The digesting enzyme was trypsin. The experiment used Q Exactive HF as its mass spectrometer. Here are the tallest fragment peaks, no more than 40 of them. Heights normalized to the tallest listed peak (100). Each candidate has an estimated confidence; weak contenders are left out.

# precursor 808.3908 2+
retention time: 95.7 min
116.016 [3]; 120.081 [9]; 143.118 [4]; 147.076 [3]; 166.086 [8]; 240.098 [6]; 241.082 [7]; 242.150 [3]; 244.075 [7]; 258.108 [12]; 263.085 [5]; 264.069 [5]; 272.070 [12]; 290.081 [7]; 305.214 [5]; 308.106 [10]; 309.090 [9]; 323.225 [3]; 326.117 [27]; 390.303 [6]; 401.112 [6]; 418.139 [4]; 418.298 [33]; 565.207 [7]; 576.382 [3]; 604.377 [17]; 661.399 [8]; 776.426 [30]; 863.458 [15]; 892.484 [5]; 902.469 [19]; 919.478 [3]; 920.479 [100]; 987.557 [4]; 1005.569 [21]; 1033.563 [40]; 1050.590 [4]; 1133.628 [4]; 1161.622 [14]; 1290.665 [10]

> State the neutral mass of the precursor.
1614.767 Da, where the mass equals 2 times (m/z − 1.00728).

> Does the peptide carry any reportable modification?
Yes - a TMTpro tag on the N-terminus and carbamidomethylation on C10.

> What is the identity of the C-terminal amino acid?
Phenylalanine [F].

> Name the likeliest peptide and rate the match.
(tmtpro)-LWGDSGIQEC(cam)F (prob. 0.99)

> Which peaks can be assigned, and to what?
  920.479 b6
  1033.563 b7
  418.298 b1
  776.426 b4
  326.117 y2
  1005.569 a7
  902.469 b6-H2O
  604.377 b2
  863.458 b5
  1161.622 b8
  272.070 internal-EC(cam)-H2O
  258.108 internal-QE
  308.106 y2-H2O
  1290.665 b9
  120.081 immonium F
  166.086 y1
  661.399 b3
  565.207 y4-H2O
  290.081 internal-EC(cam)
  390.303 a1
  240.098 internal-QE-H2O
  305.214 cleaved tag
  892.484 a6
  418.139 internal-QEC(cam)
  1133.628 a8
  242.150 internal-IQ
  576.382 a2

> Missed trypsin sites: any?
Zero missed sites.

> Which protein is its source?
Guanine nucleotide-binding protein G(o) subunit alpha (Gnao1, P59215), residues 131 to 141.